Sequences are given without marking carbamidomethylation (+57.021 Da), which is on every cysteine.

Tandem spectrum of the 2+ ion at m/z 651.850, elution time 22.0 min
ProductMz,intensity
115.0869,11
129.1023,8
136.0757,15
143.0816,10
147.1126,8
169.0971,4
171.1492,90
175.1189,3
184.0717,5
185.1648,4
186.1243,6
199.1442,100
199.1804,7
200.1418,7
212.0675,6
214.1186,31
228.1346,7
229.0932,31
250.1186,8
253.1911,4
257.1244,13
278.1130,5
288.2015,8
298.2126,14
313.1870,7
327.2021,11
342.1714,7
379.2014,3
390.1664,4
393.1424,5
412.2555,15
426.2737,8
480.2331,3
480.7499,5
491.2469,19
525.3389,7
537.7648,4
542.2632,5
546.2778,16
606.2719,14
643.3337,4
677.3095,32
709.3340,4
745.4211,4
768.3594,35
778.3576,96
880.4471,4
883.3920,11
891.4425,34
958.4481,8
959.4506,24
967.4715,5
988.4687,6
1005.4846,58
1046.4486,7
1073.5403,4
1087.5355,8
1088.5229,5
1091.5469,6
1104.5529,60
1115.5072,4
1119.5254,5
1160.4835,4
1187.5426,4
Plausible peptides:
  VVVNITADSQEK, probability 99%
Mods: none | Molecular formula: C55H95N15O21 | Calculated mass: 1301.6827 Da | Explained intensity: 66% | Bond coverage: 8 of 11 | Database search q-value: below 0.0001 | Organism: Nezara viridula | Neutral mass: 1301.685 Da | Order not shown by the fragments: S9-E11
Peaks accounted for: b2 at 199.1442, y7 at 778.3576, a2 at 171.1492, y10 at 1104.5529, y9 at 1005.4846, y8 at 891.4425, y6 at 677.3095, internal VN at 214.1186, y4 at 491.2469, b4 at 412.2555, b3 at 298.2126, y5 at 606.2719, internal VNI at 327.2021, internal VVNI at 426.2737, y1-H2O at 129.1023, y10-NH3 at 1087.5355, y1 at 147.1126, internal NI at 228.1346, b5 at 525.3389, internal VVN at 313.1870, internal VN-CO at 186.1243, parent-NH3^2 at 643.3337

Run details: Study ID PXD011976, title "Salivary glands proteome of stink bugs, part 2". The sample under study is from Nezara viridula. Cleaved with trypsin. Run on Q Exactive Plus.